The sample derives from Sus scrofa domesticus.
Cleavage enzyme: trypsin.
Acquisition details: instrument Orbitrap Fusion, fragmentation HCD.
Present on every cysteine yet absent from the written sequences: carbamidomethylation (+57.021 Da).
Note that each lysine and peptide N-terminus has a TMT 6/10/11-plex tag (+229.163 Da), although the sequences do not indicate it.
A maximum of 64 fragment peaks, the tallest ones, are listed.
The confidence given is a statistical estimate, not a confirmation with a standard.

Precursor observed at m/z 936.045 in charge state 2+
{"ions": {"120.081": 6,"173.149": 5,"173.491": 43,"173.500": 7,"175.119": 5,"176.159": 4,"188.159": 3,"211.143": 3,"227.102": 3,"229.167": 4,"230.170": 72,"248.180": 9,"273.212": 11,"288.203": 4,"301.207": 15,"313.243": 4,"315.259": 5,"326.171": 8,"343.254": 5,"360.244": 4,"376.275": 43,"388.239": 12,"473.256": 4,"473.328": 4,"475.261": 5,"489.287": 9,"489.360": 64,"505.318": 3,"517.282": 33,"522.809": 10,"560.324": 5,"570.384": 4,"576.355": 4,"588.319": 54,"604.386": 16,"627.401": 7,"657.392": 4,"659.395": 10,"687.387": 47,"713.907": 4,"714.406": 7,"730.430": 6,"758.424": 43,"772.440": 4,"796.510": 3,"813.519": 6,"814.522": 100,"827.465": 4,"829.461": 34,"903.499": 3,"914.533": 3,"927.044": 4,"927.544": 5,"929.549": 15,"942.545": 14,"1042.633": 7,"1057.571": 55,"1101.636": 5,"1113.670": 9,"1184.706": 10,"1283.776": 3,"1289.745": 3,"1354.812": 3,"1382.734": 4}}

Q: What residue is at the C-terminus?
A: The residue is lysine (K).

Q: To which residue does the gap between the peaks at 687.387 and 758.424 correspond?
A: Taking the difference yields 71.037, in agreement with alanine (A), residue mass 71.037.

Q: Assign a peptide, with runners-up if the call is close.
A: ASEAVAALDPLDLK - 99%

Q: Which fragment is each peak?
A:
- 211.143: int PL
- 230.170: cleaved tag
- 273.212: a1
- 301.207: b1
- 326.171: int LDP
- 360.244: a2
- 376.275: y1
- 388.239: b2
- 489.287: a3
- 489.360: y2
- 517.282: b3
- 560.324: a4
- 588.319: b4
- 604.386: y3
- 659.395: a5
- 687.387: b5
- 730.430: a6
- 758.424: b6
- 796.510: y5-H2O
- 814.522: y5
- 829.461: b7
- 927.044: precursor-H2O^2
- 927.544: precursor-H2O^2+i
- 929.549: y6
- 942.545: b8
- 1042.633: y7
- 1057.571: b9
- 1113.670: y8
- 1184.706: y9
- 1283.776: y10
- 1354.812: y11
- 1382.734: b12

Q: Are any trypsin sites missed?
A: Missed cleavages: none.

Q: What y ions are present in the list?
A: y1, y2, y3, y5, y6, y7, y8, y9, y10 and y11.

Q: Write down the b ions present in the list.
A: b1, b2, b3, b4, b5, b6, b7, b8, b9 and b12.